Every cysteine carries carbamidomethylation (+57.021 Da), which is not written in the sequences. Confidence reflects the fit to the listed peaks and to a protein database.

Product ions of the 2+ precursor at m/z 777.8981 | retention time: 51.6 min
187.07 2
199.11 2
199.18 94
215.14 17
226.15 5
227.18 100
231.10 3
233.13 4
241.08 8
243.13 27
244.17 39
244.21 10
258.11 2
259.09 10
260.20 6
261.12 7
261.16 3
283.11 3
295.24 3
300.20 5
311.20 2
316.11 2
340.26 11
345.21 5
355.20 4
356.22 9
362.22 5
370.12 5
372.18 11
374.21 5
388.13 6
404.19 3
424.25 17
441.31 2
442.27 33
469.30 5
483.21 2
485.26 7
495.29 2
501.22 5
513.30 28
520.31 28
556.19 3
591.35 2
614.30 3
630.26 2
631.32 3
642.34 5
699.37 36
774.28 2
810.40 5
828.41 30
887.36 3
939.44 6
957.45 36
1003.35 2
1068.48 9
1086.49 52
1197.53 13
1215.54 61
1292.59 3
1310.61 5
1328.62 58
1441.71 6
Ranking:
1. ILLEEEEGEAPTPK: very strong, 99%
PTMs: none
Calculated monoisotopic mass: 1553.7825 Da
Error: -0.5 ppm
Explained intensity: 87%
Cleavages seen: 12 of 13
Organism: Entamoeba histolytica
Observed mass: 1553.782 Da
Annotated peaks:
227.18: b2
199.18: a2
1215.54: y11
1328.62: y12
1086.49: y10
244.17: y2
699.37: y7
957.45: y9
442.27: y4
828.41: y8
513.30: y5
243.13: LE internal
424.25: y4-H2O
215.14: LE-CO internal
1197.53: y11-H2O
372.18: LEE internal
340.26: b3
259.09: EE internal
1068.48: y10-H2O
356.22: LLE internal
241.08: EE-H2O internal
485.26: LLEE internal
1441.71: y13
939.44: y9-H2O
388.13: EEE internal
226.15: y2-H2O
501.22: LEEE internal
469.30: b4
370.12: EEE-H2O internal
642.34: y6
810.40: y8-H2O
1310.61: y12-H2O
345.21: y3
231.10: EE-CO internal
199.11: PT internal
258.11: GEA internal
187.07: EG internal
441.31: a4
495.29: y5-H2O
316.11: EEG internal

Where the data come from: Species sampled: Entamoeba histolytica HM-1:IMSS. Recorded for this sample: strain: HM-1:IMSS; material: trophozoites; genotype: empty vector (pEhEx-HA mock); treatment: DSP crosslinking; medium: BIS medium; extract: anti-HA co-immunoprecipitation eluate. Digestion enzyme: trypsin. Measured on Orbitrap Fusion Lumos.